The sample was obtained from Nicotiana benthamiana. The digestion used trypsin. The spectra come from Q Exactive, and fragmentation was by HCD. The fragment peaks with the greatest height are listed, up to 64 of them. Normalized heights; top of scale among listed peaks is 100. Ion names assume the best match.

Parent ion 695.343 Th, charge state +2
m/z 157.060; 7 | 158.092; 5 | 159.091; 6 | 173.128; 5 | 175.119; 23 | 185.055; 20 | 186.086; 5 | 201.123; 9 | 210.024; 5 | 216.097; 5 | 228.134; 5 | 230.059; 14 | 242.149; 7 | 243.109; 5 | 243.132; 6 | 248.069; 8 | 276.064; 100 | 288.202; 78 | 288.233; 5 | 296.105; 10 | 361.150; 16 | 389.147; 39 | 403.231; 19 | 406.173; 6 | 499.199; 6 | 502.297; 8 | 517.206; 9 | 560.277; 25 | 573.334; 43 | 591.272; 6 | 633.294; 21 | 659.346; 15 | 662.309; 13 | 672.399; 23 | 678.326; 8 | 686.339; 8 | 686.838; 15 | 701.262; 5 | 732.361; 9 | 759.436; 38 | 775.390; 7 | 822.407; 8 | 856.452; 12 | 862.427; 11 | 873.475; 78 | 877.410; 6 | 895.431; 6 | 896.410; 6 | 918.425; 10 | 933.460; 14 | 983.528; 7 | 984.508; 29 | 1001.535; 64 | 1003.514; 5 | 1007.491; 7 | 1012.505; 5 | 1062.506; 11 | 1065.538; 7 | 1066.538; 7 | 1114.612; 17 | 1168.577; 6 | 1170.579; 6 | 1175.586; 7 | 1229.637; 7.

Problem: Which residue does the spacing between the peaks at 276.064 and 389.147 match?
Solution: Gap 113.083: leucine or isoleucine (L/I), residue mass 113.084.

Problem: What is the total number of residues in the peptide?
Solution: 12 residues long.

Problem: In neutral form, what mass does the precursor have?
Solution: The m/z less the proton mass (1.00728), all multiplied by 2, is 1388.671 Da.

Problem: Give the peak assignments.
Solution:
  175.119 y(1)
  288.202 y(2)
  403.231 y(3)
  502.297 y(4)
  573.334 y(5)
  672.399 y(6)
  759.436 y(7)
  873.475 y(8)
  1001.535 y(9)
  1114.612 y(10)
  1229.637 y(11)
  276.064 b(2)
  389.147 b(3)
  517.206 b(4)
  158.092 y(1)-NH3
  856.452 y(8)-NH3
  983.528 y(9)-H2O
  984.508 y(9)-NH3
  499.199 b(4)-H2O
  248.069 a(2)
  361.150 a(3)
  686.339 parent-H2O 2+
  242.149 internal-IQ
  243.109 internal-QN

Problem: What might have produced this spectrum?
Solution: C[Carbamidomethyl]DIQNSVAVDLR
Confidence: near certain, 99%

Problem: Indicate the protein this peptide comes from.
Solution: Uncharacterized protein LOC104218248 (LOC104218248, A0A1U7VFZ6, Nicotiana sylvestris), residues 170 to 181; number of other genes with the same peptide: 1.